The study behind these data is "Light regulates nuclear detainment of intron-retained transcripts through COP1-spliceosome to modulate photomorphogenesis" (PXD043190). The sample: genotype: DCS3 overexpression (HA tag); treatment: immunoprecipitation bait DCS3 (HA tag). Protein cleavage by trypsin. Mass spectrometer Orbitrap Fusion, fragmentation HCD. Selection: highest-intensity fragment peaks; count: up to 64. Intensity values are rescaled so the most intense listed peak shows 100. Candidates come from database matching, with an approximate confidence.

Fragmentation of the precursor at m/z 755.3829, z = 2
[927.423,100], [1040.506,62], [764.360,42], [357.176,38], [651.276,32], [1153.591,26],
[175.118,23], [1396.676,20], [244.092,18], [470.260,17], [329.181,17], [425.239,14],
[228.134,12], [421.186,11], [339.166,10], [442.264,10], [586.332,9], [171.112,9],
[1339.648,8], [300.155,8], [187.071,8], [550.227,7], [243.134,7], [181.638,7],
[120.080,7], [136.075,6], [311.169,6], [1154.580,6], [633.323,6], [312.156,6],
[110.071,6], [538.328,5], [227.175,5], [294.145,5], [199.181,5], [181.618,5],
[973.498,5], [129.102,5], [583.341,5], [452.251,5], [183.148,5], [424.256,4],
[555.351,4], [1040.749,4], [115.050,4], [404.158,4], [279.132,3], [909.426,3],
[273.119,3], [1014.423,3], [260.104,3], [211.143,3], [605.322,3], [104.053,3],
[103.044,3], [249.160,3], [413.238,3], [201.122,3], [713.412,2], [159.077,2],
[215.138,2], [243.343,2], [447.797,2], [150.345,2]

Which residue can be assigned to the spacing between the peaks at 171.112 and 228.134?
gap=57.022; residue=glycine (G); residue mass=57.021

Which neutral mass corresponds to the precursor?
Neutral mass: 1508.751 Da; formula: (m/z − 1.00728) × 2.

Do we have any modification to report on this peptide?
No, none to report.

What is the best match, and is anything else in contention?
IGGELLYLTEMDR
Estimated confidence: confident
Also possible: none

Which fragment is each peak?
- imm(M), 104.053
- int. GG, 115.050
- imm(Y), 136.075
- int. GE-CO, 159.077
- b2, 171.112
- y1, 175.118
- int. GE, 187.071
- int. LL-CO, 199.181
- int. LT, 215.138
- int. LL, 227.175
- b3, 228.134
- int. EL, 243.134
- int. GGE, 244.092
- y2-NH3, 273.119
- int. GEL, 300.155
- a4, 329.181
- b4-H2O, 339.166
- b4, 357.176
- y3-NH3, 404.158
- int. GELL, 413.238
- y3, 421.186
- a5, 442.264
- b5-H2O, 452.251
- b5, 470.260
- y4, 550.227
- a6, 555.351
- b6, 583.341
- y5, 651.276
- y6, 764.360
- y7, 927.423
- y8, 1040.506
- y9, 1153.591
- y11, 1339.648
- y12, 1396.676

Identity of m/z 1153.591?
For m/z 1153.591, the assignment is y9: the last 9 residues (LLYLTEMDR), charge 1+.

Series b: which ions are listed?
b2, b3, b4, b5 and b6.

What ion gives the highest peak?
The identity of the m/z 927.423 peak is y7: the last 7 residues (YLTEMDR), charge 1+.